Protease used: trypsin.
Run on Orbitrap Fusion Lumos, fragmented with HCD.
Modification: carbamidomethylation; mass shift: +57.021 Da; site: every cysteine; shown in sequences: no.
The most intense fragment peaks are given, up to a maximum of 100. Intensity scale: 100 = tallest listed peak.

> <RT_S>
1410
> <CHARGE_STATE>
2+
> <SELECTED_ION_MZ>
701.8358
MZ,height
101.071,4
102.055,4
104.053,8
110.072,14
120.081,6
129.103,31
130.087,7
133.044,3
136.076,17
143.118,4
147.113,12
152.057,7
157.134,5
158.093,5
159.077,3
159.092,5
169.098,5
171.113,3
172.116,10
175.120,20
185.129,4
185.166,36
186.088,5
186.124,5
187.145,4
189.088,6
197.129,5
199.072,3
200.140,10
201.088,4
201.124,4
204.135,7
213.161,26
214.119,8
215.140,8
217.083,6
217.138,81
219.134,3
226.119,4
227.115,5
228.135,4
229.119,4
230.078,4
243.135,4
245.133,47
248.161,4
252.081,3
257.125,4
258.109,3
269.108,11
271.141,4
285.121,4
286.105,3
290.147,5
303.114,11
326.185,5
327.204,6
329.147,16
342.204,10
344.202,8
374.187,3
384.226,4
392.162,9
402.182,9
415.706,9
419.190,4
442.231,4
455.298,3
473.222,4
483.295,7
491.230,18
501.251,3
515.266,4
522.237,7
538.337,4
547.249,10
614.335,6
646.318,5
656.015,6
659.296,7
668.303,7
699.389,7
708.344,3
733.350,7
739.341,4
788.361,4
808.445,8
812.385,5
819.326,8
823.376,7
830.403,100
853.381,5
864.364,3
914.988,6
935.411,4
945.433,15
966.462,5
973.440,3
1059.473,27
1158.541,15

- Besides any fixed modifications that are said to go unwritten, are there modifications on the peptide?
  The answer is no.

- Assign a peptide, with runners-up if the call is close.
  MLVNDPSVQEDR [almost certain, 99%]

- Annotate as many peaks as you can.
  imm(Q) 101.071, imm(E) 102.055, imm(M) 104.053, y1-NH3 158.093, y1 175.120, int LV-CO 185.166, int VN-CO 186.124, int VQ-CO 200.140, int LV 213.161, int VN 214.119, a2 217.138, int VQ 228.135, int ND 230.078, b2 245.133, int QE 258.109, y2 290.147, int LVN 327.204, int VND 329.147, b3 344.202, y7²⁺ 415.706, y3 419.190, int LVND 442.231, y8²⁺ 473.222, y4 547.249, y5 646.318, y6 733.350, b7-H2O 739.341, y7-H2O 812.385, y7 830.403, y8 945.433, y9 1059.473, y10 1158.541

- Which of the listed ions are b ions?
  b2 and b3.

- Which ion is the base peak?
  m/z 830.403 corresponds to y7, i.e. the last 7 residues (PSVQEDR), charge 1+.

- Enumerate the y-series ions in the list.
  y1, y2, y3, y4, y5, y6, y7, y8, y9 and y10.